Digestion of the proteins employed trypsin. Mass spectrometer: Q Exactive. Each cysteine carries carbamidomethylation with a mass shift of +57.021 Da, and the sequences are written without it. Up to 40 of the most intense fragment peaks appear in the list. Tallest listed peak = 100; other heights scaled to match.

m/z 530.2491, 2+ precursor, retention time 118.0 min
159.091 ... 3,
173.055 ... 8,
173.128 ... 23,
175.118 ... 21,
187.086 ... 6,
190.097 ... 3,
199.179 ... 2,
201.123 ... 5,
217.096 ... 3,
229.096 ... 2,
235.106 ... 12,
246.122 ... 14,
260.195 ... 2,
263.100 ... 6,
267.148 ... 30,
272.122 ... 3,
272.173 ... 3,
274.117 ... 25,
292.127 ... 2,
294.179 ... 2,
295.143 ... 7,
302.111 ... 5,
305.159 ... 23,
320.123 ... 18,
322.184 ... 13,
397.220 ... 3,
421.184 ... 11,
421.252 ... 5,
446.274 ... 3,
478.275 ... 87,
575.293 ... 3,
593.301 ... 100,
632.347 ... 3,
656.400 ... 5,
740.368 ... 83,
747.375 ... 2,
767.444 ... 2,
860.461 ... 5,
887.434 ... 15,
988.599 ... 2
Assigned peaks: b2 = 173.055; y1 = 175.118; internal-DF-CO = 235.106; internal-DF = 263.100; internal-FF-CO = 267.148; internal-DGV = 272.122; a3 = 292.127; internal-FF = 295.143; b3-H2O = 302.111; y2-NH3 = 305.159; b3 = 320.123; y2 = 322.184; y3 = 421.252; y4 = 478.275; y5-H2O = 575.293; y5 = 593.301; y6 = 740.368; y7 = 887.434
Proposed sequence: GDFFDGVFR - near certain, 99%
Calculated monoisotopic mass: 1058.4821 Da
Precursor error: +1.4 ppm
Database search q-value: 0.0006
Measured neutral mass: 1058.484 Da